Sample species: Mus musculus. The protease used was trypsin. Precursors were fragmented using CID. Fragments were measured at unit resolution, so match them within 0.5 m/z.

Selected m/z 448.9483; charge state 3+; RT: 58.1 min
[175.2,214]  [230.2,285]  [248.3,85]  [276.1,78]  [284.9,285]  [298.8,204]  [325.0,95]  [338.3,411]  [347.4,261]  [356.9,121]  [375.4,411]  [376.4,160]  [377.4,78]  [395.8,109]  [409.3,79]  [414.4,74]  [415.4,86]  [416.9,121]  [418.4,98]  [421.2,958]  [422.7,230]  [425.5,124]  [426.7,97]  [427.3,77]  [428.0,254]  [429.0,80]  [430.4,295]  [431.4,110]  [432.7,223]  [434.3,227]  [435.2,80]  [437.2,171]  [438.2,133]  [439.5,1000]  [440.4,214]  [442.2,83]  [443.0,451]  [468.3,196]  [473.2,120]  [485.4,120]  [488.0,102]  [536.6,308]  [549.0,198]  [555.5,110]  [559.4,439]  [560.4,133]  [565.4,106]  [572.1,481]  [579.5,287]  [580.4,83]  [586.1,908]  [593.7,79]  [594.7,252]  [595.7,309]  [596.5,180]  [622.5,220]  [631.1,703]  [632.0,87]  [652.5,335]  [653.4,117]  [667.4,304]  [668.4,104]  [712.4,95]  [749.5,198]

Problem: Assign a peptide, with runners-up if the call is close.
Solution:
* [+229.1629]-RPLPPSPPVR, probability 99%

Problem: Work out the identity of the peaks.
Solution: 175.2: y1, 298.8: b3(2+), 347.4: b4(2+), 375.4: y7(2+), 395.8: b5(2+), 439.5: b6(2+), 443.0: precursor-H2O(3+), 468.3: y4, 488.0: b7(2+), 536.6: b8(2+), 555.5: y5, 586.1: b9(2+), 652.5: y6, 653.4: y6 M+1, 749.5: y7

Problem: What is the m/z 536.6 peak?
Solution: m/z 536.6 is labelled b8(2+), which refers to the first 8 residues (RPLPPSPP), charge 2+.

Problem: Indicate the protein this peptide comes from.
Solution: Gamma-interferon-inducible lysosomal thiol reductase (Ifi30, Q9ESY9), residues 51 to 60.

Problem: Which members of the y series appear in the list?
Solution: y1, y4, y5, y6 and y7.

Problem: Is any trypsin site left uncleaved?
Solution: None present.